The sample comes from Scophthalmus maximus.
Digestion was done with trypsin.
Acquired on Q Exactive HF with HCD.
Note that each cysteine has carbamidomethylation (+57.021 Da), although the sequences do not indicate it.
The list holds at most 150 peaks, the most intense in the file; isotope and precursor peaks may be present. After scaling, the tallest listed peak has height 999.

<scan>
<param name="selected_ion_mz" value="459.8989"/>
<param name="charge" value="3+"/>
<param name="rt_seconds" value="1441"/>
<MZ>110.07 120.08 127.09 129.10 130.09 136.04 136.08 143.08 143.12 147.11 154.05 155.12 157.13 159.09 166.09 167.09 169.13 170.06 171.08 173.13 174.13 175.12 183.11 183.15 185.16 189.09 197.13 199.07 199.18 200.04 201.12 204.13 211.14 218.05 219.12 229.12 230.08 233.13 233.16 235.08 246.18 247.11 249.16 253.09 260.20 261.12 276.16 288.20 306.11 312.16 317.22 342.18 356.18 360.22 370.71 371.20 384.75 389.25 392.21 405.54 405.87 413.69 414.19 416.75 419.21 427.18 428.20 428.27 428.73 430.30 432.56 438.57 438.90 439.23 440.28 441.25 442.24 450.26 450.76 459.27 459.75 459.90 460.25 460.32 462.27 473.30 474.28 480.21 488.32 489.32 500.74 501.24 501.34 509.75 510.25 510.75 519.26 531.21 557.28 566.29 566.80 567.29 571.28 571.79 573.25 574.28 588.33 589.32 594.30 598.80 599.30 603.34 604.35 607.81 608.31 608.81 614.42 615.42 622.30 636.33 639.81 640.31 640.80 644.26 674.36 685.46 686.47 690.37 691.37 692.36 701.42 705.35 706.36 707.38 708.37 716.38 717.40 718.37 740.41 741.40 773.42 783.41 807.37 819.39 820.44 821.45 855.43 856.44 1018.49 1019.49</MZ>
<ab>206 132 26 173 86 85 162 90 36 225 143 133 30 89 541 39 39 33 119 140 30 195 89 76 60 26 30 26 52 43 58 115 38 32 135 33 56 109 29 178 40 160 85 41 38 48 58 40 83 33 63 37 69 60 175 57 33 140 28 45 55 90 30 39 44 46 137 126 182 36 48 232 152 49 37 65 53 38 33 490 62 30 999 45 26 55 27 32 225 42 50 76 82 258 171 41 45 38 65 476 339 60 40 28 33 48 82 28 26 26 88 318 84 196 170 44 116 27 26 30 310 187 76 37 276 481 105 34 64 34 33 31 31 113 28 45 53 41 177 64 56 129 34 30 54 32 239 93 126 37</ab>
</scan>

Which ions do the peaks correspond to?
y1+ +R = 175.12; y2+ +T = 276.16; y3+ +L = 389.25; y4+ +V = 488.32; y5+ +D = 603.34; y6+ +H = 740.41; y6++ = 370.71; y7+ +D = 855.43; y8+ +Y = 1018.49; y8++ = 509.75; y9++ +L = 566.29; y10++ +M(+15.99) = 639.81; b2+ +VM(+15.99) = 247.11; y7-H2O++ = 419.21; y8-H2O++ = 500.74; y8-NH3++ = 501.24; y10-CH4SO++ = 607.81; b2-CH4SO+ = 183.11; a2+ = 219.12; precursor-CH4SO+++ = 438.57; precursor+++ = 459.90; immonium H = 110.07; immonium Y = 136.08; precursor-CH4SO+++ 13C = 438.90; y4+ 13C = 489.32; y8++ 13C = 510.25; y8++ 13C2 = 510.75; y9++ 13C = 566.80; y5+ 13C = 604.35; y10-CH4SO++ 13C = 608.31; y10-CH4SO++ 13C2 = 608.81; y10++ 13C = 640.31; y7+ 13C = 856.44; y8+ 13C = 1019.49

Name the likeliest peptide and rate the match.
{"VM(+15.99)LYDHDVLTR": "near certain, 99%"}
Likely also present: SM(+15.99)ALAIAVK/2 at m/z 460.27, with y1+ = 147.11; b2+ = 235.08; y2+ = 246.18; b3+ = 306.11; y3+ = 317.22; y4+ = 430.30; y5+ = 501.34; y6+ = 614.42; y7+ = 685.46; b8+ = 773.42